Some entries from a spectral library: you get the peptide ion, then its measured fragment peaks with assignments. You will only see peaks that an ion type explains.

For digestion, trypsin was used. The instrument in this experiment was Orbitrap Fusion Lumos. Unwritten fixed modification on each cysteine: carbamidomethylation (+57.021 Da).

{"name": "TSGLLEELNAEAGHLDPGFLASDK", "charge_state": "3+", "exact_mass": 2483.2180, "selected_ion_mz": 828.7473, "mz_values": [129.102, 130.086, 147.113, 161.092, 171.076, 189.086, 215.138, 228.098, 243.134, 246.108, 258.144, 331.197, 341.181, 349.171, 359.191, 420.208, 533.289, 834.434, 949.460, 1062.539, 1199.596, 1256.618, 1327.660, 1641.784, 1754.864, 1883.913, 2012.949, 2126.047], "intensity_values": [132, 87, 133, 128, 105, 134, 87, 450, 130, 299, 113, 268, 110, 167, 140, 165, 158, 999, 150, 102, 99, 157, 97, 147, 210, 127, 287, 221], "annotation": ["y1-H2O", "y1-NH3", "y1", "a2", "b2-H2O", "b2", "int LE-CO", "b3-H2O", "int LE", "b3", "y5-H2O 2+", "a4", "b4-H2O", "y3", "b4", "y4", "y5", "y8", "y9", "y10", "y11", "y12", "y13", "y16", "y17", "y18", "y19", "y20"]}
Posterior probability: 0.99